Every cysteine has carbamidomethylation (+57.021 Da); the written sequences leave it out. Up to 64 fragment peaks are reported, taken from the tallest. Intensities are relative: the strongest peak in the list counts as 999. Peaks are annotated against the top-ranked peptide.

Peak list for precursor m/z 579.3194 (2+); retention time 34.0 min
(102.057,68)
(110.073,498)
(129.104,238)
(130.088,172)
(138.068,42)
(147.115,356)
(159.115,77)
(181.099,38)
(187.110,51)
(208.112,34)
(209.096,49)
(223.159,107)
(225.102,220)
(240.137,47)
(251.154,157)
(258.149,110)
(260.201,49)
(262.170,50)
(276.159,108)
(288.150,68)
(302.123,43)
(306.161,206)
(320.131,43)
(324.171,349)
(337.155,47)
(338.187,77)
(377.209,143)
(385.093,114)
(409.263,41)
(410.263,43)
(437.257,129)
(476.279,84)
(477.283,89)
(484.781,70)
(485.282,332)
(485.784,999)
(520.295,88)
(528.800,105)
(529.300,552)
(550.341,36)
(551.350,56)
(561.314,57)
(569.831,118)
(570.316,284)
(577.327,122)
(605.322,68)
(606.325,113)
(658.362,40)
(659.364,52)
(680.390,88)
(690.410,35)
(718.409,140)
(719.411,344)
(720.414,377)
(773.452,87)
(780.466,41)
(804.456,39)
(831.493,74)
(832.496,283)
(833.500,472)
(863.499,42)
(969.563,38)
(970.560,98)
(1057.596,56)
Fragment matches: 102.057 is E immonium, 129.104 is y1-H2O, 130.088 is y1-NH3, 147.115 is y1, 208.112 is b2-H2O, 209.096 is b2-NH3, 260.201 is y2, 337.155 is b3-NH3, 570.316 is parent-H2O^2, 577.327 is y5, 690.410 is y6, 804.456 is y7
Suggested sequence: QPQNISETLK, probability 90%
Molecular formula: C49H84N14O18 | Monoisotopic mass: 1156.6088 Da | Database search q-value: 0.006 | Protein: phosphoenolpyruvate--glycerone phosphotransferase (dhaL, A0A1D2KTQ8) | Position in protein: 56-65 | Organism: Brochothrix thermosphacta | Observed mass: 1156.624 Da | Residues whose order the peaks leave open: Q1-Q3, S6-T8
Further peaks fit a co-eluting peptide: VSHLIEVTEK, charge 2, m/z 577.83; its peaks: 187.110 is b2, 276.159 is y2, 324.171 is b3, 377.209 is y3, 437.257 is b4, 476.279 is y4, 550.341 is b5, 605.322 is y5, 718.409 is y6, 831.493 is y7

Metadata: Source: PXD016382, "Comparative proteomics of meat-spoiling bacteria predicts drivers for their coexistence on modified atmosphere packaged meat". The sample: material: bacterial cells; medium: meat simulation medium; time: exponential growth phase. The protease here was trypsin. The instrument was Q Exactive HF-X, and the fragmentation method was HCD.